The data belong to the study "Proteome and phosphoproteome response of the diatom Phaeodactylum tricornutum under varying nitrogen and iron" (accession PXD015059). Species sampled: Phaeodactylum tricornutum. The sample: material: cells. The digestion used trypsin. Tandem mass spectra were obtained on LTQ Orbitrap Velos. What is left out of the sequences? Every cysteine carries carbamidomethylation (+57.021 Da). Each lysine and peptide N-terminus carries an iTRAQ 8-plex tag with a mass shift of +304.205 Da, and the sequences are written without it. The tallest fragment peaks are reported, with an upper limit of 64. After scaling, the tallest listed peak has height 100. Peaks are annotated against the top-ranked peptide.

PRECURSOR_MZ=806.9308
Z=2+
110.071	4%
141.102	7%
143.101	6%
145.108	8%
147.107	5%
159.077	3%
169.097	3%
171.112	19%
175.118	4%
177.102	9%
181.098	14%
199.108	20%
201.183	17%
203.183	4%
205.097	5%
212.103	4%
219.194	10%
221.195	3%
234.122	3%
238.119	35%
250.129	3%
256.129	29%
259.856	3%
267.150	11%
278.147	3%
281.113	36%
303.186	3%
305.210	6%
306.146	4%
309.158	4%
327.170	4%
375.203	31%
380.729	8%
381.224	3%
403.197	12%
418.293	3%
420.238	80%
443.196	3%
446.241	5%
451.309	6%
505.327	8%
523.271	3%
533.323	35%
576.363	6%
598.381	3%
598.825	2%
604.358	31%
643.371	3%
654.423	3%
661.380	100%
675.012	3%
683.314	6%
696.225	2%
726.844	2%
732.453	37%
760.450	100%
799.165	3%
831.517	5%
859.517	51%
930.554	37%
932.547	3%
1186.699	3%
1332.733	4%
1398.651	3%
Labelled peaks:
y2	281.113
b1	420.238
b2	533.323
b3	604.358
b4	661.380
b5	760.450
b6	859.517
b7	930.554
b11	1332.733
b4-H2O	643.371
a2	505.327
a3	576.363
a5	732.453
a6	831.517
internal AP-CO	141.102
internal TG	159.077
internal AP	169.097
internal VA	171.112
internal GF-CO	177.102
internal PT-H2O	181.098
internal PT	199.108
internal GF	205.097
internal PTG-H2O	238.119
internal PTG	256.129
internal TGF	306.146
internal PTGF	403.197
whole tag	305.210
Assignment: DLAGVVAPTGFFD
Confidence: 99%
Molecular formula: C68[13C]7H113N16[15N]O22 | Mass error: +1.2 ppm | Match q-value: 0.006 | Protein's organism: Phaeodactylum tricornutum | Cleavage: one end was not made by the enzyme